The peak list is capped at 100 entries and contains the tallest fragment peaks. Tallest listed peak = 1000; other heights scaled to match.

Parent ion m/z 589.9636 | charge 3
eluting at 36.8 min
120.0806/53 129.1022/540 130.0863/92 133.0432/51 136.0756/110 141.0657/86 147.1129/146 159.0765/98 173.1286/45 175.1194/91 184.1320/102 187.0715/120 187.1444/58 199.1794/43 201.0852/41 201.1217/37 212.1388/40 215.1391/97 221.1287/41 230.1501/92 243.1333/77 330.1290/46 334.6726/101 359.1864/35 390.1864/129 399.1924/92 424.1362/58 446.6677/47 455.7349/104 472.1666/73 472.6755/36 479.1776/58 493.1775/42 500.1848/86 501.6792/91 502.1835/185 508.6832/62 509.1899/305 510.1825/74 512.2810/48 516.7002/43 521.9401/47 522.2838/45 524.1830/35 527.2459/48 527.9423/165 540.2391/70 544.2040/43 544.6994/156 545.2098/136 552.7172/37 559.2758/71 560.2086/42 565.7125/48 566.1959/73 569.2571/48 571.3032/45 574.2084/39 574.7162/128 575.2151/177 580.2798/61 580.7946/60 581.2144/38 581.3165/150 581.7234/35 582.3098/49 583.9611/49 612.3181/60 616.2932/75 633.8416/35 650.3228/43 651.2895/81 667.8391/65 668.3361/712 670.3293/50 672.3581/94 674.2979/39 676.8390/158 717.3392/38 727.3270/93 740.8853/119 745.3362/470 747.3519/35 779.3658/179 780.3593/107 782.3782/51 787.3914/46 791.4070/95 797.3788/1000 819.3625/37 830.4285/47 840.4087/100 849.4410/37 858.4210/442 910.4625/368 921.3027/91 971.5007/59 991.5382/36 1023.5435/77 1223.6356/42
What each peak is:
m/z 147.1129: y1
m/z 668.3361: y5
m/z 334.6726: y5++
m/z 797.3788: y6
m/z 399.1924: y6++
m/z 910.4625: y7
m/z 455.7349: y7++
m/z 1023.5435: y8
m/z 512.2810: y8++
m/z 1223.6356: y10
m/z 612.3181: y10++
m/z 676.8390: y11++
m/z 740.8853: y12++
m/z 791.4070: y13++
m/z 527.9423: y13+++
m/z 187.0715: b2
m/z 616.2932: b6
m/z 745.3362: b7
m/z 858.4210: b8
m/z 971.5007: b9
m/z 129.1022: y1-H2O
m/z 130.0863: y1-NH3
m/z 650.3228: y5-H2O
m/z 779.3658: y6-H2O
m/z 780.3593: y6-NH3
m/z 390.1864: y6-H2O++
m/z 667.8391: y11-H2O++
m/z 527.2459: b5-H2O
m/z 727.3270: b7-H2O
m/z 840.4087: b8-H2O
m/z 159.0765: a2
m/z 717.3392: a7
m/z 830.4285: a8
m/z 583.9611: precursor-H2O+++
m/z 201.0852: internal EA
m/z 212.1388: internal TK-H2O
m/z 215.1391: internal EL-CO
m/z 230.1501: internal TK
m/z 243.1333: internal EL
m/z 330.1290: internal EAE
m/z 136.0756: Imm-Y
Putative IDs: {"ADTKEAELLESYRDK": "99%"}
Modified residues: none | Molecular formula: C75H122N20O29 | Mass error: +0.2 ppm | Explained intensity: 62% | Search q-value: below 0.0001 | Protein match: Prothrombin (f2, A0A8C4GZK5)

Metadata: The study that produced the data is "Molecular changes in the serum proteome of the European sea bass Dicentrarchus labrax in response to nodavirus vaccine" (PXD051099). The sample is from Dicentrarchus labrax. Recorded for this sample: material: blood serum. The sample was digested using trypsin. Data were collected on Orbitrap Exploris 480.